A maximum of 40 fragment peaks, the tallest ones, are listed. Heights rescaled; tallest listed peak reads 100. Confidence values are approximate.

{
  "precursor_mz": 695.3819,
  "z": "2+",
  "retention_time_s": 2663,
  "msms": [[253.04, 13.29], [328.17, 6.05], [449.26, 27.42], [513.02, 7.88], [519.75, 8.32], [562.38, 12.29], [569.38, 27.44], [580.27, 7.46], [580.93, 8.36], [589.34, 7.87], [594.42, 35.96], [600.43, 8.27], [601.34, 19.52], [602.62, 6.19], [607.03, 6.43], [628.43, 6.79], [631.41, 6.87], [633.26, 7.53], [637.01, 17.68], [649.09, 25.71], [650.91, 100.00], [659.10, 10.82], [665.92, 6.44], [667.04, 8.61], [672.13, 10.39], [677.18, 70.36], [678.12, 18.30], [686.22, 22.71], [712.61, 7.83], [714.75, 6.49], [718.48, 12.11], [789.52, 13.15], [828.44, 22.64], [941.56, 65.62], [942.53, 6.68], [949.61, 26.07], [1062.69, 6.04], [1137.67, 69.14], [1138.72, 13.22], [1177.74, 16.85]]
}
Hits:
* VLDIC(+57.02)ARLPVYA (prob. 99%)
Elemental formula: C63H104N16O17S; Matched intensity: 67%; Backbone bonds with an ion: 10 of 11; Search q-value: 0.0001; Observed mass: 1388.749 Da; Residues whose order the peaks leave open: V1-L2
Annotation:
ion	m/z
y2	253.04
b3	328.17
y4	449.26
b9^2+	519.75
y5	562.38
b10^2+	569.38
y10-18^2+	580.27
y10^2+	589.34
b5	601.34
y11-18^2+	637.01
b11^2+	650.91
p-18^2+	686.22
y6	718.48
y7	789.52
b7	828.44
b8	941.56
b8 isotope	942.53
y8	949.61
y9	1062.69
b10	1137.67
b10 isotope	1138.72
y10	1177.74

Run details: Cleaved with trypsin. Acquired on LTQ Orbitrap Elite with CID. Fragment tolerance: 0.5 m/z.